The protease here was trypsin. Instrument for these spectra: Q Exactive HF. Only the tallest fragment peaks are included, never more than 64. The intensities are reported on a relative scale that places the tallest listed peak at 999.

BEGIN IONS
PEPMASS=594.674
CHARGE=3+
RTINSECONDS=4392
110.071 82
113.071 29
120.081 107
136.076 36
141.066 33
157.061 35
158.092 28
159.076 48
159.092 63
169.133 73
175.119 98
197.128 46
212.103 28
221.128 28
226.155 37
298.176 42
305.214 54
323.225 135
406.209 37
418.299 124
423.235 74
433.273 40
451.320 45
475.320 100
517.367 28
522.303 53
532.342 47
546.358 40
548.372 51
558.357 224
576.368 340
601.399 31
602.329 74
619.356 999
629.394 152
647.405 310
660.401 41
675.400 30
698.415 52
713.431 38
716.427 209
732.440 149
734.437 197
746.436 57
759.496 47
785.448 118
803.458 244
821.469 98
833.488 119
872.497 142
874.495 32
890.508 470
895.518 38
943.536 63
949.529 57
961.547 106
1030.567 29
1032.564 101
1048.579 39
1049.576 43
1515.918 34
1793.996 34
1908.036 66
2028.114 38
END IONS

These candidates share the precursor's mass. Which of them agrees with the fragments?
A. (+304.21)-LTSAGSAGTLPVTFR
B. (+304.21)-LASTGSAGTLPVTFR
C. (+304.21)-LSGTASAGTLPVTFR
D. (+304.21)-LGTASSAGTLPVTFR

D, which is (+304.21)-LGTASSAGTLPVTFR.

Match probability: 99%
Assigned peaks:
| m/z | ion |
|---|---|
| 175.119 | y1 |
| 423.235 | y3 |
| 522.303 | y4 |
| 619.356 | y5 |
| 732.440 | y6 |
| 833.488 | y7 |
| 890.508 | y8 |
| 961.547 | y9 |
| 1048.579 | y10 |
| 418.299 | b1 |
| 475.320 | b2 |
| 576.368 | b3 |
| 647.405 | b4 |
| 734.437 | b5 |
| 821.469 | b6 |
| 949.529 | b8 |
| 158.092 | y1-NH3 |
| 406.209 | y3-NH3 |
| 602.329 | y5-NH3 |
| 872.497 | y8-H2O |
| 943.536 | y9-H2O |
| 1030.567 | y10-H2O |
| 558.357 | b3-H2O |
| 629.394 | b4-H2O |
| 716.427 | b5-H2O |
| 803.458 | b6-H2O |
| 874.495 | b7-H2O |
| 1032.564 | b9-H2O |
| 548.372 | a3 |
| 141.066 | internal GT-H2O |
| 159.076 | internal GT |
| 169.133 | internal PV-CO |
| 197.128 | internal PV |
| 298.176 | internal PVT |
| 120.081 | F immonium |
| 305.214 | cleaved tag |
| 1049.576 | y10 isotope |